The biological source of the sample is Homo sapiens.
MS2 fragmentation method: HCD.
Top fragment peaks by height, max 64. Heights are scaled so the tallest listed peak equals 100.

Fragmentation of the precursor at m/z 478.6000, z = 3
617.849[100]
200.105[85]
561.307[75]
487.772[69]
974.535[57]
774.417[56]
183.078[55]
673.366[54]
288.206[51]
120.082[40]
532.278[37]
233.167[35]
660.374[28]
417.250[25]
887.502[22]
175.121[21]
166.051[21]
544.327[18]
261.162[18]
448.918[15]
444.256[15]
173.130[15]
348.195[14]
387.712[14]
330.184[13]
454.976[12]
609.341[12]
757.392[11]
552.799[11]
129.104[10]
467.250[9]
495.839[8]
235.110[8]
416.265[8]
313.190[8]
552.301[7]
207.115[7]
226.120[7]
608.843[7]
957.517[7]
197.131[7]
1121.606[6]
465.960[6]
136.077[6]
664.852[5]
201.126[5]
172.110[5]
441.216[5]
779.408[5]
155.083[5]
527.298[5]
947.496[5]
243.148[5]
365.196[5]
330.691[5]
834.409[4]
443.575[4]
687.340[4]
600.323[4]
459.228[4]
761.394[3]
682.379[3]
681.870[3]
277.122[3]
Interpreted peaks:
  175.121 y1
  288.206 y2
  417.250 y3
  532.278 y4
  330.691 y5^2+
  387.712 y6^2+
  887.502 y7
  444.256 y7^2+
  974.535 y8
  487.772 y8^2+
  1121.606 y9
  561.307 y9^2+
  617.849 y10^2+
  200.105 b2
  313.190 b3
  660.374 b6
  774.417 b7
  957.517 y8-17
  552.301 y9-18^2+
  608.843 y10-18^2+
  609.341 y10-17^2+
  673.366 y11-17^2+
  183.078 b2-17
  757.392 b7-17
  172.110 a2
  173.130 internal SL-28
  201.126 internal SL
  207.115 internal FS-28
  233.167 internal LF-28
  235.110 internal FS
  243.148 internal NK
  261.162 internal LF
  330.184 internal LFS-18
  348.195 internal LFS
  120.082 F immonium
Proposed peptide: AQLFSLNKDELR (0.99)
Mods: none
Formula: C63H104N18O20
Calculated mass: 1432.7674 Da
Bonds covered: 10 of 11
From protein: Epidermal growth factor receptor kinase substrate 8 (EPS8, Q12929)
Taxon: Homo sapiens
Order not fixed by the main ion series: A1-Q2